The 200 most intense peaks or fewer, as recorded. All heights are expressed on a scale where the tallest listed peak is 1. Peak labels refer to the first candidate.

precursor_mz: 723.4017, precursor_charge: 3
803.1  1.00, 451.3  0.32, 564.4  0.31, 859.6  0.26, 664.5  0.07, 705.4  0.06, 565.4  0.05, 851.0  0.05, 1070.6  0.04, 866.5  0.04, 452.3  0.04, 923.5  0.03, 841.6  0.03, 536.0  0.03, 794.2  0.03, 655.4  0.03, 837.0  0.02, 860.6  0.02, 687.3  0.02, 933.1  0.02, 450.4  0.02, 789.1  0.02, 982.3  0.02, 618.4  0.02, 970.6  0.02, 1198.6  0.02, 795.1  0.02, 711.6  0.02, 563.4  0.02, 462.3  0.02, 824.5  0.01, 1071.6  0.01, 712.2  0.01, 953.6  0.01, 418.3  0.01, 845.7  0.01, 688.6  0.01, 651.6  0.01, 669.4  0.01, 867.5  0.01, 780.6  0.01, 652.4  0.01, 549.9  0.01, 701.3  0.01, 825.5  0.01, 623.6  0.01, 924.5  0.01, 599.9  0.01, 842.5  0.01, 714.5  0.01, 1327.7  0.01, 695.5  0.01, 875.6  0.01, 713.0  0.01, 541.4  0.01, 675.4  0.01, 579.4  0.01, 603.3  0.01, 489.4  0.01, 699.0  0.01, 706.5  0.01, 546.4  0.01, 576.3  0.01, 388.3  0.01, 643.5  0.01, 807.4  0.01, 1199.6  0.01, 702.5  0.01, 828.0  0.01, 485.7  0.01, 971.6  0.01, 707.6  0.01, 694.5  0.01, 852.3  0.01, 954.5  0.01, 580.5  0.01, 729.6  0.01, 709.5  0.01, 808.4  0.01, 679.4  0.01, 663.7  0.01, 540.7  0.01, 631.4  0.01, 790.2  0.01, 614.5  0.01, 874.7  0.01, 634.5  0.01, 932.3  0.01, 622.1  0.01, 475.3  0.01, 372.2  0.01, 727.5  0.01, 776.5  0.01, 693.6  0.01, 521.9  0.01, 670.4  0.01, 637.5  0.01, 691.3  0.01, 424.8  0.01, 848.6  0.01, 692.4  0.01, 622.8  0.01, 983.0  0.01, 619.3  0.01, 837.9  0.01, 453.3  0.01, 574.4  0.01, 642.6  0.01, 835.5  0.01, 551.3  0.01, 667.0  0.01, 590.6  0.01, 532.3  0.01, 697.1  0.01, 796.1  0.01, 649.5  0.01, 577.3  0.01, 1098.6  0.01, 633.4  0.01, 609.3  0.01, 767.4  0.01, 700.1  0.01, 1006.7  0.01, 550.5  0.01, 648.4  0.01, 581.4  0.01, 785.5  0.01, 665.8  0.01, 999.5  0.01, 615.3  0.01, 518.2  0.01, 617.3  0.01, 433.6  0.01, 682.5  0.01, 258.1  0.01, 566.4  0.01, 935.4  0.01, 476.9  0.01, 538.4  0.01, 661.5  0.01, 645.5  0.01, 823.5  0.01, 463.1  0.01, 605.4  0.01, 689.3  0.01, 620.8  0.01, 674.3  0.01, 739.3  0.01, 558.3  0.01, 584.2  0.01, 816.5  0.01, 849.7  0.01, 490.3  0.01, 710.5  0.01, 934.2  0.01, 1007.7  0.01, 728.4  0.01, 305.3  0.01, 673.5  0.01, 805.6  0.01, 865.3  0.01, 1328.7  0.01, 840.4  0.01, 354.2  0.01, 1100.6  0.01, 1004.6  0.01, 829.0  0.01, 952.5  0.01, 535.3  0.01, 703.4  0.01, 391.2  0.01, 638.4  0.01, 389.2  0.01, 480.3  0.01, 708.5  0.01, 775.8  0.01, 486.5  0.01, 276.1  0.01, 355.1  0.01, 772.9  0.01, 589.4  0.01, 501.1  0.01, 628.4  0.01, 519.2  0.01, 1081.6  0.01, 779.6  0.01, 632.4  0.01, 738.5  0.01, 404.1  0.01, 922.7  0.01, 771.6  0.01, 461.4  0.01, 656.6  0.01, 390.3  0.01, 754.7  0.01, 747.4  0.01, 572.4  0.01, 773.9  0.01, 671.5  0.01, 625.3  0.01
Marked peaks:
y1: 451.3
y2: 564.4
y4: 841.6
b5: 866.5
b6: 923.5
b7: 1070.6
b7²⁺: 536.0
b9²⁺: 664.5
b11²⁺: 803.1
b12²⁺: 859.6
b9-H2O²⁺: 655.4
y1+i: 452.3
y2+i: 565.4
y4+i: 842.5
b5+i: 867.5
b6+i: 924.5
b7+i: 1071.6
Shortlist:
  [TMTpro]-IAETFGFQENYIK[TMTpro], probability 0.99
Modified residues: a TMTpro tag on the N-terminus and a TMTpro tag on K13
Molecular formula: C89[13C]14H156N18[15N]4O28
Calculated monoisotopic mass: 2167.1811 Da
Precursor error: +1.0 ppm
Intensity explained: 67%
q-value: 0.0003
Taxon: Rattus norvegicus

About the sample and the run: Organism: Rattus norvegicus. Experimental condition: strain: Sprague Dawley; material: supraoptic nucleus (neuronal cell bodies); group: treatments mixed within TMT plex: control and 48 h water deprivation; fraction: 13. Proteolytic enzyme: trypsin. Fragmentation: CID; instrument: Orbitrap Fusion Lumos. The fragment scans are low resolution (about ±0.5 m/z).